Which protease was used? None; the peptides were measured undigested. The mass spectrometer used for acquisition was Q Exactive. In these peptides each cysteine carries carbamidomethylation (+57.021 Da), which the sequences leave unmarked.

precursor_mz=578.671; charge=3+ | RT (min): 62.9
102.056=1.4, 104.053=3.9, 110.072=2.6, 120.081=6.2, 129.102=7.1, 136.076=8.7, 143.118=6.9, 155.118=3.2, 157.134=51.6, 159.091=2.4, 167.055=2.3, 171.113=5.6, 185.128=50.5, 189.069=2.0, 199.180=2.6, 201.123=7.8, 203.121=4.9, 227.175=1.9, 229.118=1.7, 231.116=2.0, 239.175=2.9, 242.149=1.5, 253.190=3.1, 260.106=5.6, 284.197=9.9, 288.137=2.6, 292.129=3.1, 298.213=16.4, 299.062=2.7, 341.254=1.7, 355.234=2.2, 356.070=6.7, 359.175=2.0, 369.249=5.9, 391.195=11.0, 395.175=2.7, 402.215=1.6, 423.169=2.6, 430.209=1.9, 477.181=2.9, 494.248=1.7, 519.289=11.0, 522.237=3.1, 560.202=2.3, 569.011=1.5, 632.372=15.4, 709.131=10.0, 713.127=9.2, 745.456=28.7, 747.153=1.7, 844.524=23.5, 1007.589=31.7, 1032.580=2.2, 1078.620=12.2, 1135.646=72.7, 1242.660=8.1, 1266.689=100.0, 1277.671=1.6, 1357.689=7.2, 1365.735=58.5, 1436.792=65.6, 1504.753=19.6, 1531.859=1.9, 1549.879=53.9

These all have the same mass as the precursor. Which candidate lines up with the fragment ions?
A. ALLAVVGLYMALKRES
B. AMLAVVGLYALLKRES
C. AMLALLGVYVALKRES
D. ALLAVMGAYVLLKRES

Best fit: D
b and y ions with a match: 10 for A, 4 for B, 3 for C and 14 for D.

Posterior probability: 99%
Fragment annotation:
1266.689,y11
1135.646,y10
1436.792,y13
1549.879,y14
157.134,a2
185.128,b2
1007.589,y8
745.456,y6
844.524,y7
298.213,b3
632.372,y5
1078.620,y9
519.289,y4
391.195,y3
284.197,internal-LAV
136.076,Imm-Y
143.118,internal-AV-CO
369.249,b4
260.106,internal-MGA
171.113,internal-AV
203.121,internal-VM-CO
104.053,Imm-M
292.129,internal-GAY
199.180,internal-LL-CO
423.169,internal-MGAY
288.137,internal-VMG
189.069,internal-MG
231.116,internal-VM
359.175,internal-AVMG
227.175,internal-LL
1531.859,y14-H2O
341.254,a4
102.056,Imm-E